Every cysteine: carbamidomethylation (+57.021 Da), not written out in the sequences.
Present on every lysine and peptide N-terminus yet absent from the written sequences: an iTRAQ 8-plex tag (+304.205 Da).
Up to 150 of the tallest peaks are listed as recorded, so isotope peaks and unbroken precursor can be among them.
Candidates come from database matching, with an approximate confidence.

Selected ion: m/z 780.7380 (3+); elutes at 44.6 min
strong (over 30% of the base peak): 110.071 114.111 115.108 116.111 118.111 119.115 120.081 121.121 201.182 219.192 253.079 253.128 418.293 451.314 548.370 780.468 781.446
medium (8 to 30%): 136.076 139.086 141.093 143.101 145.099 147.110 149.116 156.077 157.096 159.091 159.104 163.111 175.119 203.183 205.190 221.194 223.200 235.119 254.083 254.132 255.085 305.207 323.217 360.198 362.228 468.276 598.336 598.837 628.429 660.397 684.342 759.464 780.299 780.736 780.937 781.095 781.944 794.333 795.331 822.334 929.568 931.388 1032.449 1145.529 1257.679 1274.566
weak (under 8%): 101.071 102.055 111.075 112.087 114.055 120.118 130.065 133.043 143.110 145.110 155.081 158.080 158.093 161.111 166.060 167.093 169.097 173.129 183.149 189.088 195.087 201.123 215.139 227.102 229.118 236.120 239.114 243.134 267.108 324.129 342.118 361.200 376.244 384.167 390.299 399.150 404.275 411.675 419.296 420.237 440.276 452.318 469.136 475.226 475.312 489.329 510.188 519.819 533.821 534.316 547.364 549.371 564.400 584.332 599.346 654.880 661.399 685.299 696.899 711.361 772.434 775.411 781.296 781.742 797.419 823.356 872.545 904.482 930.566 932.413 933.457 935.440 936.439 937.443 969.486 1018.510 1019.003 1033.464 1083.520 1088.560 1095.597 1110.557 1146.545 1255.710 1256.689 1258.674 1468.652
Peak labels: 175.119 (y_1), 360.198 (y_3), 475.226 (y_4), 794.333 (y_7), 931.388 (y_8), 1032.449 (y_9), 1145.529 (y_10), 1274.566 (y_11), 1468.652 (y_13), 933.457 (y_17^2), 362.228 (b_1), 475.312 (b_2), 660.397 (b_4), 759.464 (b_5), 872.545 (b_6), 929.568 (b_7), 533.821 (b_8^2), 598.336 (b_9^2), 654.880 (b_10^2), 158.093 (y_1-NH3), 696.899 (b_11-NH3^2), 780.736 (prec^3), 324.129 (internal GHE), 101.071 (imm(Q)), 102.055 (imm(E)), 110.071 (imm(H)), 112.087 (imm(R-NH3)), 114.111 (reporter ion), 115.108 (reporter ion), 116.111 (reporter ion), 118.111 (reporter ion), 119.115 (reporter ion), 120.118 (reporter ion), 121.121 (reporter ion), 111.075 (imm(H) iso1), 361.200 (y_3 iso1), 598.837 (b_9^2 iso1), 661.399 (b_4 iso1), 795.331 (y_7 iso1), 930.566 (b_7 iso1)
Proposed peptides: {"GIGQVIGHEITHGFDDQGR": 0.99}
Calculated monoisotopic mass: 2339.1925 Da
Share of listed intensity explained: 37%
Bonds covered: 14 of 18
Source protein: Endothelin-converting enzyme 1 (C7M84_021305, A0A3R7LPK0)
Location: 628-646
Precursor neutral mass: 2339.192 Da

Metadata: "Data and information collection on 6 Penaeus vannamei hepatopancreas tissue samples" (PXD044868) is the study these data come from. The analysed material came from Penaeus vannamei. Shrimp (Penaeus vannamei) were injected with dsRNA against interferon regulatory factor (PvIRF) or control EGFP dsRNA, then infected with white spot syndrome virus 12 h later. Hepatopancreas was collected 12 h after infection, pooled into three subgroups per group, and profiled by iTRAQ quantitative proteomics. Experimental condition: material: hepatopancreas; treatment: white spot syndrome virus infection; time: 12 h post infection. Proteolytic enzyme: trypsin. Measurements were performed with Q Exactive HF as the instrument.